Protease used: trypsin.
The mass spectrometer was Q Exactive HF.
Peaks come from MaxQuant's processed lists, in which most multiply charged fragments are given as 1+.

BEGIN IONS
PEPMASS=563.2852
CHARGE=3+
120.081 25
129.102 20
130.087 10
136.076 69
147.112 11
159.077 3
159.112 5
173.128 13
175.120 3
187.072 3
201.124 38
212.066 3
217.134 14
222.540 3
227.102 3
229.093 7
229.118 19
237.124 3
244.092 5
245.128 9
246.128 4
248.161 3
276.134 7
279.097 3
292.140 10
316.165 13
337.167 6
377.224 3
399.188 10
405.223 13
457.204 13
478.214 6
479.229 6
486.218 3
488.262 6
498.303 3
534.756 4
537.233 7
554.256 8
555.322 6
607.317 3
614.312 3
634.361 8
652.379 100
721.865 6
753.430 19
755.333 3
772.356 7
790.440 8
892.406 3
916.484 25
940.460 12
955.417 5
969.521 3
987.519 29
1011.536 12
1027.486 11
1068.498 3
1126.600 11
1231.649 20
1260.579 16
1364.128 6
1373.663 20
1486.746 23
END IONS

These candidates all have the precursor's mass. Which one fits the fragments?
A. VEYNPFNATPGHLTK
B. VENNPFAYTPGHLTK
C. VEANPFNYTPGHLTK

(B)

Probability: 99%
Fragment ions: 652.379 is y6+, 136.076 is imm. Y, 201.124 is a2+, 987.519 is y9+, 120.081 is imm. F, 916.484 is y8+, 1231.649 is y11+, 129.102 is y1-H2O+, 753.430 is y7+, 229.118 is b2+, 217.134 is int. PF-CO, 457.204 is b4+, 405.223 is int. PGHL, 316.165 is int. PFA, 147.112 is y1+, 130.087 is y1-NH3+, 292.140 is int. PGH, 245.128 is int. PF, 634.361 is y6-H2O+, 554.256 is b5+, 537.233 is b5-NH3+, 229.093 is int. NN, 772.356 is b7+, 721.865 is y13-NH3++, 555.322 is y5+, 479.229 is int. PFAY, 244.092 is int. EN, 248.161 is y2+, 969.521 is y9-H2O+, 755.333 is b7-NH3+, 498.303 is y4+, 607.317 is y11-H2O++